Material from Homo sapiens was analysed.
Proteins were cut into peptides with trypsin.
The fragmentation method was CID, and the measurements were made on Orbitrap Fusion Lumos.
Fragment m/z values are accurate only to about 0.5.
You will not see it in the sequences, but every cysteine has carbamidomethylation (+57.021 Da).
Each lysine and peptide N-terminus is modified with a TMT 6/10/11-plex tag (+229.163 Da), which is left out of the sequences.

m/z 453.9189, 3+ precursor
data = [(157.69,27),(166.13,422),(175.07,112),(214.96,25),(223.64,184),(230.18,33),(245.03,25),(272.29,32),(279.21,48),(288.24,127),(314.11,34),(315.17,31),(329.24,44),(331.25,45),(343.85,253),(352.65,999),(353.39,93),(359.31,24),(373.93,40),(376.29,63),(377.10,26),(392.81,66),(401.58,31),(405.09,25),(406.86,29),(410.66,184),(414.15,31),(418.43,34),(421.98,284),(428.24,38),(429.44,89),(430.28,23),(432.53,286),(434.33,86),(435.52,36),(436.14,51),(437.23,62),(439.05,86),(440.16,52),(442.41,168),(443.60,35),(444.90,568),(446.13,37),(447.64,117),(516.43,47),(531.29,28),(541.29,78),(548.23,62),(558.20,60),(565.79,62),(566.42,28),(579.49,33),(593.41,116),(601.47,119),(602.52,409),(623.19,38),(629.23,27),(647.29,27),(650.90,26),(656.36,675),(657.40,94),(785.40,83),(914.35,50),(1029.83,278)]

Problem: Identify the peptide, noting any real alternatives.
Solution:
#1 VLVDEEDRR [99%]

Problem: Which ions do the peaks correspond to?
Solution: y5^2+ = 352.65, b4 = 656.36, y2^2+ = 166.13, y6^2+ = 410.66, y3^2+ = 223.64, b2 = 442.41, y4^2+ = 288.24, b8^2+ = 593.41, y1 = 175.07, b4 isotope = 657.40, b5 = 785.40, b3 = 541.29, y4-17 = 558.20, y8^2+ = 516.43, y2 = 331.25, b1 = 329.24, y3-18 = 428.24, b2 isotope = 443.60, y2-17 = 314.11

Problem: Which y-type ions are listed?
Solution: y1, y2, y3, y4, y5, y6 and y8.

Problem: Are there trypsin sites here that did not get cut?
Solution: Yes, 1; the enzyme did not cut after R8.

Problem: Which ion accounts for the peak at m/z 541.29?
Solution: Assignment for m/z 541.29: b3, i.e. the first 3 residues (VLV), charge 1+.